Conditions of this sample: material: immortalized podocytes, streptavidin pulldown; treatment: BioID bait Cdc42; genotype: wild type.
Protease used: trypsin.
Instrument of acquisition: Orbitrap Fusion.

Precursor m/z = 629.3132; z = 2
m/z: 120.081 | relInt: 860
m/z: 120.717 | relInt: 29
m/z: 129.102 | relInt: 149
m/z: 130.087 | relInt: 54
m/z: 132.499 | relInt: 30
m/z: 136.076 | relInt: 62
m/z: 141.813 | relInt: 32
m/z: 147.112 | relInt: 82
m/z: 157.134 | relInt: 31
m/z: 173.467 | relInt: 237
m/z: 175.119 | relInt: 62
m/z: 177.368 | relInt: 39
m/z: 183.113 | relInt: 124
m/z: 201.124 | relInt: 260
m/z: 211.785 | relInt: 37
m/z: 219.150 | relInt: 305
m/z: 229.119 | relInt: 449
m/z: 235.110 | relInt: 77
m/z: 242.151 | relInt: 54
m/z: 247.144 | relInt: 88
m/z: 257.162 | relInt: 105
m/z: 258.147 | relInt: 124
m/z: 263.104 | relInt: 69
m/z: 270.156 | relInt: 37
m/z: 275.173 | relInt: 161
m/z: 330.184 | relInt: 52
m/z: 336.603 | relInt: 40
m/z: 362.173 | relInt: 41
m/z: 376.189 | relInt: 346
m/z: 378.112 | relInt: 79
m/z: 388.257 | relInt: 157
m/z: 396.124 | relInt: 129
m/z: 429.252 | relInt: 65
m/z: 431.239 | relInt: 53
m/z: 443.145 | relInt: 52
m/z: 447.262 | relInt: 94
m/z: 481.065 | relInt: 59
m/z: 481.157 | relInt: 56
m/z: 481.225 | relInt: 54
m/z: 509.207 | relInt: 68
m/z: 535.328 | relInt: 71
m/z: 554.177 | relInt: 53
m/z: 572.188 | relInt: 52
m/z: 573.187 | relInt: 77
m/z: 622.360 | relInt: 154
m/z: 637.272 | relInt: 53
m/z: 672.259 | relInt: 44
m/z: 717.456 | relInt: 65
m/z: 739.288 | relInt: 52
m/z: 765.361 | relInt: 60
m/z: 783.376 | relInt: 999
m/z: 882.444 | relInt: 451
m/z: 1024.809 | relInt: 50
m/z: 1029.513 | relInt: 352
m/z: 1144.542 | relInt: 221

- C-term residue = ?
  K (lysine).

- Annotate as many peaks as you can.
  y1	147.11
y2	275.17
y3	388.26
y4	535.33
y5	622.36
y6	783.38
y7	882.44
y8	1029.51
y9	1144.54
b2	229.12
b3	376.19
y1-18	129.10
y1-17	130.09
y2-18	257.16
y2-17	258.15
y6-18	765.36
a2	201.12
internal FV-28	219.15
internal SF	235.11
internal LQ	242.15
internal FV	247.14
internal DF	263.10
internal DFV	362.17
internal C[Carboxymethyl]SF-18	378.11
internal C[Carboxymethyl]SF	396.12
internal C[Carboxymethyl]SFL	509.21
Imm-F	120.08

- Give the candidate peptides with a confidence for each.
  - LDFVC[Carboxymethyl]SFLQK | 0.99

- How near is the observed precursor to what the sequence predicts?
  Using the theoretical m/z of 629.3128, one obtains an error of +0.6 ppm.